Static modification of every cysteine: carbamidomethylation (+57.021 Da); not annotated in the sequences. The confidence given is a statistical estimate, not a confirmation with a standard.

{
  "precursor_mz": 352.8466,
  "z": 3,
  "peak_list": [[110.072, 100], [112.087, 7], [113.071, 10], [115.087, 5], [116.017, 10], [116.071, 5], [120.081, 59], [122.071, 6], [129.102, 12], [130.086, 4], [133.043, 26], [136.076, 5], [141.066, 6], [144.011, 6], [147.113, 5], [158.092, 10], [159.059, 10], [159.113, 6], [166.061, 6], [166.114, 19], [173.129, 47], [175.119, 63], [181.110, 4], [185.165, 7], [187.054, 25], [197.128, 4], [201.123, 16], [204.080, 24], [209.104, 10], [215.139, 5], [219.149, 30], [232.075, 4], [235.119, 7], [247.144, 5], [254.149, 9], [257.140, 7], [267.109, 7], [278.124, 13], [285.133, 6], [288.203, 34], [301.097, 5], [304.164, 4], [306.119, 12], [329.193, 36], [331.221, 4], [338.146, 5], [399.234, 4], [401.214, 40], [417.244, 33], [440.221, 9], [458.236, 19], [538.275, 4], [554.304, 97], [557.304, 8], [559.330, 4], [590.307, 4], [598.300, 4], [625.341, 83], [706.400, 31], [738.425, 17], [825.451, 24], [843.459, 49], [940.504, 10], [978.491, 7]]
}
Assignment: CASLAHELR (0.99)
Intensity explained: 54%; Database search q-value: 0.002; Observed mass: 1055.518 Da; Termini: one end was not made by the enzyme; Order not fixed by the main ion series: C1-A2
Assignments: y1 = 175.119, y2 = 288.203, y3 = 417.244, y4 = 554.304, y5 = 625.341, y6 = 738.425, y7 = 825.451, b2 = 232.075, y1-NH3 = 158.092, y3-H2O = 399.234, b3-H2O = 301.097, a1 = 133.043, a2 = 204.080, internal SL-CO = 173.129, internal AH-CO = 181.110, internal SL = 201.123, internal AH = 209.104, internal HE = 267.109, internal AHE = 338.146, H immonium = 110.072, R-NH3 immonium = 112.087

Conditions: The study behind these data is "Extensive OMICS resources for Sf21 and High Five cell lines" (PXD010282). Species in the dataset: Spodoptera frugiperda and Trichoplusia ni. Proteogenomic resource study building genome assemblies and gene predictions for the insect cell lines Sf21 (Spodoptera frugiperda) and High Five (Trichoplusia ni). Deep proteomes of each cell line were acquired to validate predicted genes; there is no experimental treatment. Experimental condition: strain: Sf21; material: cells; extract: tryptic peptides, high pH reversed-phase prefractionated; method: MaxQuant Andromeda peak list, HCD FTMS. Proteins were proteolysed with trypsin. Note that fragments of known charge are reported as if singly charged.